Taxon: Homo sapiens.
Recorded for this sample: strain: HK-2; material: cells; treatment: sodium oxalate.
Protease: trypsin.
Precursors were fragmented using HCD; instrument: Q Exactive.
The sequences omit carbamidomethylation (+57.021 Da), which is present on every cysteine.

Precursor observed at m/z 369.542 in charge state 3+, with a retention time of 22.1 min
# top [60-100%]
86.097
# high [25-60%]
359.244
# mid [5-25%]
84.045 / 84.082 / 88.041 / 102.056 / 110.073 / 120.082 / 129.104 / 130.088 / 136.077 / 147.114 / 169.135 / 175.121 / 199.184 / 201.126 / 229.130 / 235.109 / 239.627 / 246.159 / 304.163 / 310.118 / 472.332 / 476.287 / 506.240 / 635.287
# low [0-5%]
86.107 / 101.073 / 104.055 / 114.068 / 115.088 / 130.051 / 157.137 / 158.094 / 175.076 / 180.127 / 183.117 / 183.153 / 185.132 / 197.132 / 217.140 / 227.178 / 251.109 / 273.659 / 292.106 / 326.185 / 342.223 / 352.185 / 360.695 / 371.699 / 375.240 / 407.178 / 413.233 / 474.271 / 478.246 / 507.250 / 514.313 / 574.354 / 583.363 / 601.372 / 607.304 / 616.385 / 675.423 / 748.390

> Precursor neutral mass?
1105.604 Da = 3 × (m/z − 1.00728).

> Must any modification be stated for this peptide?
No.

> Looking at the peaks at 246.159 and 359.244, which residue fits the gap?
The difference is 113.085, which corresponds to leucine or isoleucine (L/I), residue mass 113.084.

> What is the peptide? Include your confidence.
GDHPVELLAR
Confidence in the match: almost certain

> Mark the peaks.
86.097 = immonium L/I, 359.244 = y3, 175.121 = y1, 246.159 = y2, 102.056 = immonium E, 110.073 = immonium H, 472.332 = y4, 84.045 = immonium E-H2O, 310.118 = b3, 635.287 = b6, 506.240 = b5, 169.135 = int. PV-CO, 88.041 = immonium D, 199.184 = int. LL-CO, 229.130 = y2-NH3, 227.178 = int. LL, 292.106 = b3-H2O, 197.132 = int. PV, 158.094 = y1-NH3, 478.246 = a5, 583.363 = y5-H2O, 407.178 = b4, 180.127 = y3++, 601.372 = y5, 342.223 = y3-NH3, 185.132 = int. LA, 157.137 = int. LA-CO

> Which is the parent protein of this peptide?
SPARC (SPARC, P09486), residues 209 to 218.

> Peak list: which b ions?
b3, b4, b5 and b6.

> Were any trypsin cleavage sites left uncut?
No site was missed.

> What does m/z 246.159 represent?
For m/z 246.159, the assignment is y2: the last 2 residues (AR), charge 1+.